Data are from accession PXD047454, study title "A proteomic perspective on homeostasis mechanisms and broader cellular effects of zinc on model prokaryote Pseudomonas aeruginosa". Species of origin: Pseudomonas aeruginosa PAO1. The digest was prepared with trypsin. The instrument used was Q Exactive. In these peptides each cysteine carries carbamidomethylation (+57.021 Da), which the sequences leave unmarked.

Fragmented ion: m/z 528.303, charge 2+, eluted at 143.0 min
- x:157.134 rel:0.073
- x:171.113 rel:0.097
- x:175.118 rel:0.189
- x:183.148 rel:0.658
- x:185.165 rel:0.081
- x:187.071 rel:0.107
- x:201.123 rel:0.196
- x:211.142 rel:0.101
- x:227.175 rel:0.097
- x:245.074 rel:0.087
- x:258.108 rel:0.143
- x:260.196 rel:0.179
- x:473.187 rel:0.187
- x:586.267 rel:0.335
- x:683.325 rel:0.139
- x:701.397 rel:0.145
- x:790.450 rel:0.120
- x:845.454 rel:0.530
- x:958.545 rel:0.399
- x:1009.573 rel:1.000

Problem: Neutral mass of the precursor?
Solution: Subtract 1.00728 from the m/z and multiply the result by 2: 1054.591 Da.

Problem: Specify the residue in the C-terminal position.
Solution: Lysine, K.

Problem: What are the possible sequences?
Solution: PLDIDEIIK (98%)

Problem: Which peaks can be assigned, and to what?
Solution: 183.15 [a2], 211.14 [b2], 227.18 [internal-II], 245.07 [internal-DE], 260.20 [y2], 473.19 [internal-DIDE], 683.33 [b6], 845.45 [y7], 958.55 [y8]